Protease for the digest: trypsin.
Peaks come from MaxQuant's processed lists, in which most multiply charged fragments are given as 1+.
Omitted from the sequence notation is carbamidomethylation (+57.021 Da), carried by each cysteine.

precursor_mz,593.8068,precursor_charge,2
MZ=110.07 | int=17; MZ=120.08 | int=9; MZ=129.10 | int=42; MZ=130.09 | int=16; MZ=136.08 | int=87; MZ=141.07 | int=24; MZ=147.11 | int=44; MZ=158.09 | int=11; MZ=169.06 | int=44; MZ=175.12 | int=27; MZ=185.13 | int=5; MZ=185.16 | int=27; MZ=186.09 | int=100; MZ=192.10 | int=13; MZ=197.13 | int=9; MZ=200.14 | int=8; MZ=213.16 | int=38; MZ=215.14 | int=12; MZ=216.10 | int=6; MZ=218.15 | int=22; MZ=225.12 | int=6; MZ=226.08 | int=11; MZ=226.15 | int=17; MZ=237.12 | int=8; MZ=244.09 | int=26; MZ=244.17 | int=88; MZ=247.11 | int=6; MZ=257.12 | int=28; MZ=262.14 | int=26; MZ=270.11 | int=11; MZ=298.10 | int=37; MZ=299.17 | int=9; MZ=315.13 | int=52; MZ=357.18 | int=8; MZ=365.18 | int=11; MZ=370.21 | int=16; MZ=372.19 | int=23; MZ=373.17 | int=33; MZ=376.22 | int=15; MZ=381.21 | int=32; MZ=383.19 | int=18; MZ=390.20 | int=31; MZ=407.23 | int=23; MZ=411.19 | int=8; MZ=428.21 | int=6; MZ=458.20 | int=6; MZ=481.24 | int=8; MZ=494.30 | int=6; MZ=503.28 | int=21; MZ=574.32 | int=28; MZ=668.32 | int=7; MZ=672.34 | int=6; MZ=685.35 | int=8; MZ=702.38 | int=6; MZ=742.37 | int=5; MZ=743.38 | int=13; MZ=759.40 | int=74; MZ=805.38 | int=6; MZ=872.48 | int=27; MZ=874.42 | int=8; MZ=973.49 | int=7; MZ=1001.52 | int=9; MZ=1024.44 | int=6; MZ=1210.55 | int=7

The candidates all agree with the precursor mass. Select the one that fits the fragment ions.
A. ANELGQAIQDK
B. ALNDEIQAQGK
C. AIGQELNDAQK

A.

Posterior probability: 99%
Annotation: 147.11 (y1+) | 262.14 (y2+) | 390.20 (y3+) | 503.28 (y4+) | 574.32 (y5+) | 702.38 (y6+) | 759.40 (y7+) | 872.48 (y8+) | 1001.52 (y9+) | 186.09 (b2+) | 315.13 (b3+) | 428.21 (b4+) | 129.10 (y1-H2O+) | 130.09 (y1-NH3+) | 372.19 (y3-H2O+) | 373.17 (y3-NH3+) | 685.35 (y6-NH3+) | 742.37 (y7-NH3+) | 169.06 (b2-NH3+) | 298.10 (b3-NH3+) | 411.19 (b4-NH3+) | 158.09 (a2+) | 185.13 (internal AI) | 216.10 (internal NE-CO) | 226.08 (internal NE-H2O) | 244.09 (internal NE) | 257.12 (internal GQA) | 299.17 (internal LGQ) | 357.18 (internal NEL) | 370.21 (internal LGQA)